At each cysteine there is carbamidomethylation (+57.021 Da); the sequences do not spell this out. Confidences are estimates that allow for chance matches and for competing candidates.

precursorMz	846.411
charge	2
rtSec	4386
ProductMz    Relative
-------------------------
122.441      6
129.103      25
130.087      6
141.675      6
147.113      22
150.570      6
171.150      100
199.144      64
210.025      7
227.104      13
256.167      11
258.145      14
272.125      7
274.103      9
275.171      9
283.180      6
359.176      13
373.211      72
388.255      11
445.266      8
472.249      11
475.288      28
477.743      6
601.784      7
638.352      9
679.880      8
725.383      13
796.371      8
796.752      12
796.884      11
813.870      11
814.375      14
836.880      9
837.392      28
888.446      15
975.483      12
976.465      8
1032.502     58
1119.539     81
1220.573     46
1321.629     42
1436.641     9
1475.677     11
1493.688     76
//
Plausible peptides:
1. VVGN(deam)TTSGSYSYSIQK - 99%
Modifications: deamidation on N4; Molecular formula: C73H114N18O28; Cleavages seen: 15 of 15; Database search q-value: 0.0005; Measured neutral mass: 1690.807 Da; Residues the ladder does not order: none
Fragment ions:
147.113	y1+
275.171	y2+
388.255	y3+
475.288	y4+
638.352	y5+
725.383	y6+
888.446	y7+
975.483	y8+
1032.502	y9+
1119.539	y10+
1220.573	y11+
1321.629	y12+
1436.641	y13+
1493.688	y14+
796.884	y15++
199.144	b2+
256.167	b3+
472.249	b5+
129.103	y1-H2O+
130.087	y1-NH3+
258.145	y2-NH3+
601.784	y11-H2O++
1475.677	y14-H2O+
171.150	a2+
837.392	parent-H2O++
272.125	internal-VGN(deam)
274.103	internal-GN(deam)T

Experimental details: Sample origin: Mus musculus. Recorded for this sample: material: primary hepatocytes; genotype: liver-specific Cluh knockout. Protease for the digest: trypsin. Acquisition details: instrument Q Exactive, fragmentation HCD.